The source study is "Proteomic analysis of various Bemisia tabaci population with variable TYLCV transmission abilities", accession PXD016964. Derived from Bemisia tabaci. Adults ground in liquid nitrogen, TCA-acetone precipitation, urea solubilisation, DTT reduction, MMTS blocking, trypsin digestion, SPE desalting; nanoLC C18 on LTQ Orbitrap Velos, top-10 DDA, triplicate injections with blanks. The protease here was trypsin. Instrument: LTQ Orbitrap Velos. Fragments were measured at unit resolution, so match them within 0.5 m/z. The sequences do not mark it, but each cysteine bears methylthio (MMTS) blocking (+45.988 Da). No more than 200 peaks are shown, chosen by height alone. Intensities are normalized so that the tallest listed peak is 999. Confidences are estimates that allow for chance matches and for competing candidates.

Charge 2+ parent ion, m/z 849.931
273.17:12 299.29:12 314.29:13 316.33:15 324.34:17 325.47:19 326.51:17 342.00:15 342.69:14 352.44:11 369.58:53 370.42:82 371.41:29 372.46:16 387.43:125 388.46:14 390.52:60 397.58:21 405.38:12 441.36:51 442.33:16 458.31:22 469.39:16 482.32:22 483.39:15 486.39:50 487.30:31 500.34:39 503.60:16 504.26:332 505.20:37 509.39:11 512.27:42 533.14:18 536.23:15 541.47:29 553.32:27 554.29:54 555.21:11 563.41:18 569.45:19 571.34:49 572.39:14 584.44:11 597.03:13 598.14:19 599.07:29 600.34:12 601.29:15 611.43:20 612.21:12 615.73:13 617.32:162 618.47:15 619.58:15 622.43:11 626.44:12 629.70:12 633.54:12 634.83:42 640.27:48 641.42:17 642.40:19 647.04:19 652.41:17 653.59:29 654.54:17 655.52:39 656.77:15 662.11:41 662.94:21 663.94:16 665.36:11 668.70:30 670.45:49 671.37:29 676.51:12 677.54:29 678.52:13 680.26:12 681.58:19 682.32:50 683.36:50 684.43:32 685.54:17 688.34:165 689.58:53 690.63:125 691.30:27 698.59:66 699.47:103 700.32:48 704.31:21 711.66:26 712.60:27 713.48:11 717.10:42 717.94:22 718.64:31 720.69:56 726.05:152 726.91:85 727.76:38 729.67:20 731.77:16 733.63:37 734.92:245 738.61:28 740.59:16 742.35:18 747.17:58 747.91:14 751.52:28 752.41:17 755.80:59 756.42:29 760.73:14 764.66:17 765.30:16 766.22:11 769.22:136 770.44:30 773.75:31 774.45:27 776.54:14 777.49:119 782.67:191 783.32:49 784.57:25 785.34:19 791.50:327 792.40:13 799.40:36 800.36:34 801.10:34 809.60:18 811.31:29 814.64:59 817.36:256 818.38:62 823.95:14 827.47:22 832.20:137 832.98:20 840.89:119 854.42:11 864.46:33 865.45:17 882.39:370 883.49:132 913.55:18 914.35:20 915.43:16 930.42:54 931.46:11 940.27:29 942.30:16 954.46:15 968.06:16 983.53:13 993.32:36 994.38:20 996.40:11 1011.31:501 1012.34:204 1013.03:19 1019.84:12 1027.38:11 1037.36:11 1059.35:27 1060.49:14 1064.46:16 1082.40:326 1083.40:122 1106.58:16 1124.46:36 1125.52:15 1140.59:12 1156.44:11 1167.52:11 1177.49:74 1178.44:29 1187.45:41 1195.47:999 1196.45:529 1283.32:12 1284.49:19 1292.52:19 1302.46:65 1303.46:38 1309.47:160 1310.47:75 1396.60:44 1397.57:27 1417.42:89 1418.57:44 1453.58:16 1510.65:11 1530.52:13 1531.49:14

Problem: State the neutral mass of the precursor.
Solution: 1697.847 Da, found by subtracting 1.00728 from the m/z and multiplying the difference by 2.

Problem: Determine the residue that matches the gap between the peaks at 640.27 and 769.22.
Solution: The spacing of 128.95 matches glutamate (E), whose residue mass is 129.04.

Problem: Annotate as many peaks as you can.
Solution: 504.26: y6; 505.20: y6 iso1; 512.27: b5; 617.32: y7; 618.47: y7 iso1; 640.27: b6; 641.42: b6 iso1; 688.34: y8; 769.22: b7; 791.50: b16^2; 817.36: y9; 818.38: y9 iso1; 840.89: parent-H2O^2; 864.46: b8-H2O; 865.45: b8-H2O iso1; 882.39: b8; 883.49: b8 iso1; 930.42: y10; 931.46: y10 iso1; 993.32: b9-H2O; 1011.31: b9; 1012.34: b9 iso1; 1059.35: y11; 1060.49: y11 iso1; 1082.40: b10; 1083.40: b10 iso1; 1177.49: b11-H2O; 1187.45: y12; 1195.47: b11; 1196.45: b11 iso1; 1302.46: y13; 1303.46: y13 iso1; 1309.47: b12; 1310.47: b12 iso1; 1396.60: b13; 1397.57: b13 iso1; 1417.42: y14; 1418.57: y14 iso1

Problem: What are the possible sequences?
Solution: APIDDKEIEAINSGGAV [99%]

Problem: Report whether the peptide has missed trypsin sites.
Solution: The chain stayed uncut after K6, which makes 1.

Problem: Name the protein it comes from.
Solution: 28S ribosomal protein S36, mitochondrial (BEMITA_LOCUS10432, A0A9P0AHB2), residues 72 to 88.